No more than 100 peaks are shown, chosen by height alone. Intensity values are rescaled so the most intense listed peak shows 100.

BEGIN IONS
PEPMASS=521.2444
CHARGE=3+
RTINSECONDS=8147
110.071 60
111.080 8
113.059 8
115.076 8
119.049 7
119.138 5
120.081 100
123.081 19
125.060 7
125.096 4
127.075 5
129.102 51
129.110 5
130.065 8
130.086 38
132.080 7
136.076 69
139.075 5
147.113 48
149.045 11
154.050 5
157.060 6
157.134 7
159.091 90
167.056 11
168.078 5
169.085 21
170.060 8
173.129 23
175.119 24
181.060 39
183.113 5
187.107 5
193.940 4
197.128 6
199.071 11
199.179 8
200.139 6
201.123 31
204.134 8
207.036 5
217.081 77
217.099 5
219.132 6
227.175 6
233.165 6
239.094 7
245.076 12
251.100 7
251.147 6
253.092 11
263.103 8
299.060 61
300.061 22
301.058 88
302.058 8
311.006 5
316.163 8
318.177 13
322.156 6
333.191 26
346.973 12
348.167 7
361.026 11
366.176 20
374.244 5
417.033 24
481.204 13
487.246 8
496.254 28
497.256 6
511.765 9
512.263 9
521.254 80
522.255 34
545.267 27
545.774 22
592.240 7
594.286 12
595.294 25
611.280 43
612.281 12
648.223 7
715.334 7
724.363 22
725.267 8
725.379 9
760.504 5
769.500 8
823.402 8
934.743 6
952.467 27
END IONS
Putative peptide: DEDLHDILDYWK
How sure: 99%
Modifications: none; Molecular formula: C71H100N16O24; Monoisotopic mass: 1560.7096 Da; Precursor mass error: +1.1 ppm; Explained intensity: 42%; Cleavages seen: 9 of 11; Precursor neutral mass: 1560.711 Da; Residues the ladder does not order: D1-E2, D3-L4
Interpreted peaks: 110.071 imm(H); 129.102 y1-H2O; 130.086 y1-NH3; 136.076 imm(Y); 147.113 y1; 159.091 imm(W); 217.081 a2; 245.076 b2; 316.163 y2-NH3; 333.191 y2; 366.176 int DLH; 481.204 int DLHD; 496.254 y3; 497.256 y3 M+1; 545.267 y8^2+; 545.774 y8^2+ M+1; 592.240 b5-H2O; 611.280 y4; 612.281 y4 M+1; 715.334 y11-NH3^2+; 724.363 y5; 725.267 b6; 952.467 y7

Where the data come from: Sample source (organism): Mus musculus. The sample: material: whole brain; genotype: microglia-specific Grb2 knockout (Cx3cr1-Cre Grb2 fl/fl); health: hydrocephalus. Cleavage enzyme: trypsin. Which instrument and fragmentation? Q Exactive Plus and HCD.